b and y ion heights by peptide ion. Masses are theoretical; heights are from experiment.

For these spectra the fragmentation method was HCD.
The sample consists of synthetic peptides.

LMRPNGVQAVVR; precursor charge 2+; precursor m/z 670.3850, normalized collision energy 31
175.119(52) y1; 245.132(7) b2; 274.187(6) y2; 384.713(2) b7^2; 401.233(41) b3;
444.293(4) y4; 448.742(14) b8^2; 470.272(18) y9^2; 484.261(17) b9^2; 533.795(6) b10^2;
548.323(8) y10^2; 572.352(6) y5; 612.329(3) b5; 613.843(3) y11^2; 728.441(9) y7;
768.419(6) b7; 842.484(4) y8; 896.477(6) b8; 939.537(100) y9; 967.514(19) b9;
1066.583(18) b10; 1165.651(23) b11

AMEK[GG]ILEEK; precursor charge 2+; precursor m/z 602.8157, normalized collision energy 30
147.113(22) y1; 203.085(43) b2; 276.155(48) y2; 332.127(9) b3; 405.198(36) y3;
437.256(4) y6^2; 501.777(18) y7^2; 518.282(55) y4; 567.297(31) y8^2; 631.366(53) y5;
687.349(17) b5; 800.433(12) b6; 873.504(49) y6; 929.476(10) b7; 1002.547(100) y7;
1058.519(4) b8; 1133.587(5) y8

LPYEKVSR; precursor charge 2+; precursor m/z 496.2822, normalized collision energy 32
175.119(3) y1; 211.144(6) b2; 262.151(3) y2; 361.219(6) y3; 391.214(11) y6^2;
439.740(100) y7^2; 489.314(14) y4; 503.250(2) b4; 618.357(28) y5; 781.420(41) y6;
878.473(20) y7

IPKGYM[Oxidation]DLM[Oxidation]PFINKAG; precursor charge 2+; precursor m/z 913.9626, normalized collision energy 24
211.144(10) b2; 275.171(20) y3; 339.239(19) b3; 389.214(39) y4; 396.261(6) b4;
502.298(9) y5; 559.324(8) b5; 663.317(10) b11^2; 706.359(7) b6; 719.859(6) b12^2;
746.420(51) y7; 776.881(28) b13^2; 808.894(65) y14^2; 821.386(19) b7; 840.928(51) b14^2;
857.421(72) y15^2; 876.447(100) b15^2; 893.455(8) y8; 934.470(12) b8; 1006.539(18) y9;
1081.506(45) b9; 1121.566(5) y10; 1268.601(4) y11; 1325.627(13) b11; 1438.711(25) b12;
1488.686(19) y13; 1552.754(12) b13; 1616.781(7) y14

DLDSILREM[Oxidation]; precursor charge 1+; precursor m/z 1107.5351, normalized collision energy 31
166.053(10) y1; 229.118(7) b2; 344.145(7) b3; 431.177(24) b4; 544.261(18) b5;
657.345(10) b6; 764.397(100) y6; 813.446(30) b7; 942.489(39) b8; 992.508(44) y8